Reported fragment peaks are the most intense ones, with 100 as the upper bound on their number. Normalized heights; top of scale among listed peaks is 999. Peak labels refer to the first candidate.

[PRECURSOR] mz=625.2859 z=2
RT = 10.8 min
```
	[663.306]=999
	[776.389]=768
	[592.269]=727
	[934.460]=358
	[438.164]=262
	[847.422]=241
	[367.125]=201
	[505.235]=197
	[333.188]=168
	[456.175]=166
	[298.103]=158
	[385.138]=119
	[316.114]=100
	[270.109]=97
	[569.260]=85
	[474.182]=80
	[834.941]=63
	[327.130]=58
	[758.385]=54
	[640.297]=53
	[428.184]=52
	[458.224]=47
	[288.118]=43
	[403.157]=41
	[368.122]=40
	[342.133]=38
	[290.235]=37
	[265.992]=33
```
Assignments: {"288.118": "a3+", "298.103": "b3-H2O+", "316.114": "b3+", "333.188": "y3+", "385.138": "b4-H2O+", "456.175": "b5-H2O+", "474.182": "b5+", "505.235": "y5+", "569.260": "b6-H2O+", "592.269": "y6+", "640.297": "b7-H2O+", "663.306": "y7+", "758.385": "y8-H2O+", "776.389": "y8+", "847.422": "y9+", "934.460": "y10+"}
Top candidate: EGESALASGDASR (0.99)
PTMs: none
Chemical formula: C48H80N16O23
Theoretical neutral mass: 1248.5582 Da
Backbone bonds with an ion: 7 of 12
Protein match: Serine/threonine protein kinase (MXAN_6183, Q1CZ59)
Residues: 599-611
Taxon: Myxococcus xanthus
Measured neutral mass: 1248.557 Da

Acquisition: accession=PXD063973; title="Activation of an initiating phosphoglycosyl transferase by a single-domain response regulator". Sample source (organism): Myxococcus xanthus DK 1622. Protease for the digest: trypsin. Instrument: Orbitrap Exploris 480 (fragmentation by HCD).